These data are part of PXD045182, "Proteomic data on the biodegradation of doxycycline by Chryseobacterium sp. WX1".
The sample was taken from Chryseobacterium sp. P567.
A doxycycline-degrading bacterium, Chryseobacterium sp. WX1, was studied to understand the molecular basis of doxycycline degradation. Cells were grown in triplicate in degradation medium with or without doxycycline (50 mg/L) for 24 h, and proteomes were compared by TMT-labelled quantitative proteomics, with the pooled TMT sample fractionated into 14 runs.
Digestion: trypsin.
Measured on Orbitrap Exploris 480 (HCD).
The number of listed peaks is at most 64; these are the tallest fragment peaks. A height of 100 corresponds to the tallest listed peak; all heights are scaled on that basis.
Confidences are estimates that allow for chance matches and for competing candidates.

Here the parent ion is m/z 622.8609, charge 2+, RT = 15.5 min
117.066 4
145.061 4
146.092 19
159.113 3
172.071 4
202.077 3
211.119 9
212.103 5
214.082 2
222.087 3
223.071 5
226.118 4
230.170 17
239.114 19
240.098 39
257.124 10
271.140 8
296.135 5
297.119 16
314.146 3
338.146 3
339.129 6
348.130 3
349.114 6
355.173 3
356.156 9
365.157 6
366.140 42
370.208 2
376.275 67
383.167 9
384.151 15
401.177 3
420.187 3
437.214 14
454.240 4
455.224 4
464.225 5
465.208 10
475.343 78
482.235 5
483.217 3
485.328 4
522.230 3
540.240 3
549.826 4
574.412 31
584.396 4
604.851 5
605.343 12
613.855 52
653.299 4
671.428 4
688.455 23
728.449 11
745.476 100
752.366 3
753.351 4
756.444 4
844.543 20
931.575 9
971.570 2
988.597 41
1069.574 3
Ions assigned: 117.066 [internal GS-CO]; 145.061 [internal GS]; 172.071 [internal GN]; 230.170 [cleaved tag]; 239.114 [b2-H2O]; 240.098 [b2-NH3]; 257.124 [b2]; 271.140 [internal VGN]; 296.135 [b3-H2O]; 297.119 [b3-NH3]; 314.146 [b3]; 370.208 [internal VGNV]; 376.275 [y1]; 383.167 [b4-H2O]; 384.151 [b4-NH3]; 401.177 [b4]; 475.343 [y2]; 482.235 [b5-H2O]; 483.217 [b5-NH3]; 540.240 [b6-NH3]; 549.826 [y9-H2O^2+]; 574.412 [y3]; 613.855 [p-H2O^2+]; 653.299 [b7-H2O]; 671.428 [y4-NH3]; 688.455 [y4]; 728.449 [y5-NH3]; 745.476 [y5]; 752.366 [b8-H2O]; 753.351 [b8-NH3]; 844.543 [y6]; 931.575 [y7]; 971.570 [y8-NH3]; 988.597 [y8]
Likeliest peptide: QQGSVGNVVK[TMT6plex] - secure
Modified residues: a TMT 6/10/11-plex tag on K10
Elemental formula: C50[13C]4H94N15[15N]O17
Precursor mass error: -1.2 ppm
Share of listed intensity explained: 75%
Bonds covered: 8 of 9
Neutral mass: 1243.707 Da
Order taken from the database: none